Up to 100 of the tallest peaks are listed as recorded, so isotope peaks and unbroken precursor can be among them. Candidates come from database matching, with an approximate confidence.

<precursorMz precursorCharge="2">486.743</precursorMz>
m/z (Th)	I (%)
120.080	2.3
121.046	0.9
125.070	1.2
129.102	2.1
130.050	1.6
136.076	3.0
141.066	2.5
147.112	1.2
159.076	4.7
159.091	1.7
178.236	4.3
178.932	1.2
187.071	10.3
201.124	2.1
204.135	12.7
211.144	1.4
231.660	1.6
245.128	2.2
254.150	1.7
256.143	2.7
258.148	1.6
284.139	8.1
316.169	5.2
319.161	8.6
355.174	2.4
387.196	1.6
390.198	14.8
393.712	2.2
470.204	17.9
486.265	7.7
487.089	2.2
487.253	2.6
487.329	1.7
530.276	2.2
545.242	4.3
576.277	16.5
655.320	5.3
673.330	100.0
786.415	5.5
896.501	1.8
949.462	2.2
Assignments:
147.112	y1 +K
204.135	y2 +G
319.161	y3 +D
390.198	y4 +A
576.277	y5 +W
673.330	y6 +P
786.415	y7 +L
393.712	y7 2+
187.071	b2 +AD
129.102	y1-H2O
655.320	y6-H2O
159.076	a2
211.144	int. LP
256.143	int. PW-CO
284.139	int. PW
355.174	int. PWA
470.204	int. PWAD
159.091	immonium W
Sequence: ADLPWADGK, 99%
Calculated monoisotopic mass: 971.4712 Da
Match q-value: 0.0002
From protein: Probable glutamine--tRNA ligase (LOC113508384, A0A7E5X451)
Position in protein: 155-163
Taxon: Trichoplusia ni
Stretches of unproven order: A1-D2

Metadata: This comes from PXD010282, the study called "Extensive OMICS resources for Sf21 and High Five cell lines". Species listed for the study: Spodoptera frugiperda and Trichoplusia ni. Recorded for this sample: strain: High Five; material: cells; extract: tryptic peptides, high pH reversed-phase prefractionated; method: MaxQuant Andromeda peak list, HCD FTMS. Protease for the digest: trypsin. The software merged each recognised isotope cluster into one peak at charge 1.